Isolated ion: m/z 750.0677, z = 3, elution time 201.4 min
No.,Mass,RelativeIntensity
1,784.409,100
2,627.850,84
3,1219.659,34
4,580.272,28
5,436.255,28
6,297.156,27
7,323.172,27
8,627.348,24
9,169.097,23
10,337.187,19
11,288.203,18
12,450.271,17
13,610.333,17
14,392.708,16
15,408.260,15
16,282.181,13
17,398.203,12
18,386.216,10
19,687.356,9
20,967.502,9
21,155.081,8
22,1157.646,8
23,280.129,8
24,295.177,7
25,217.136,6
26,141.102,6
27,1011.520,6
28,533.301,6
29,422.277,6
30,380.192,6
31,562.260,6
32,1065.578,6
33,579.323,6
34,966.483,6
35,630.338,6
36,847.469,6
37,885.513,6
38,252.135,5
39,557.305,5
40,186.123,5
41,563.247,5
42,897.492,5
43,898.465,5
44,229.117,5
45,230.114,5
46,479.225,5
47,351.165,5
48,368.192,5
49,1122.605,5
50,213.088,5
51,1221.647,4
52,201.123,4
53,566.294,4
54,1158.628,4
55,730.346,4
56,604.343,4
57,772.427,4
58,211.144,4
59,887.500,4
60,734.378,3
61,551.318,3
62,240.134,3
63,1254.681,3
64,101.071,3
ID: (-17.03)-QAPAQTPAPALPGPALPGPFPGGR
Est. probability: 99%
Modified residues: cyclisation to pyroglutamate on the N-terminus; Monoisotopic mass: 2247.1800 Da; Error: +0.5 ppm; Share of listed intensity explained: 60%; Bond coverage: 12 of 23; Protein: Eukaryotic translation initiation factor 3 subunit F (EIF3F, O00303); Position in protein: 67-90; Observed mass: 2247.181 Da; Order taken from the database: Q1-P3, P7-L11, P14-A15, P19-F20, P21-R24
Peaks accounted for: 386.216 [y4] | 630.338 [y6] | 687.356 [y7] | 784.409 [y8] | 392.708 [y8^2] | 897.492 [y9] | 1065.578 [y11] | 533.301 [y11^2] | 1122.605 [y12] | 1219.659 [y13] | 610.333 [y13^2] | 280.129 [b3] | 351.165 [b4] | 479.225 [b5] | 580.272 [b6] | 562.260 [b6-H2O] | 563.247 [b6-NH3] | 730.346 [b8-H2O] | 1011.520 [b11-H2O] | 155.081 [a2] | 252.135 [a3] | 323.172 [a4] | 240.134 [internal APA] | 282.181 [internal PAL] | 297.156 [internal PAQ] | 337.187 [internal PAPA] | 368.192 [internal APAQ] | 398.203 [internal PAQT] | 436.255 [internal PALPG] | 450.271 [internal PAPAL] | 566.294 [internal PAQTPA] | 101.071 [imm(Q)]

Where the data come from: The sample material stems from Homo sapiens. Tandem mass spectra were obtained by HCD.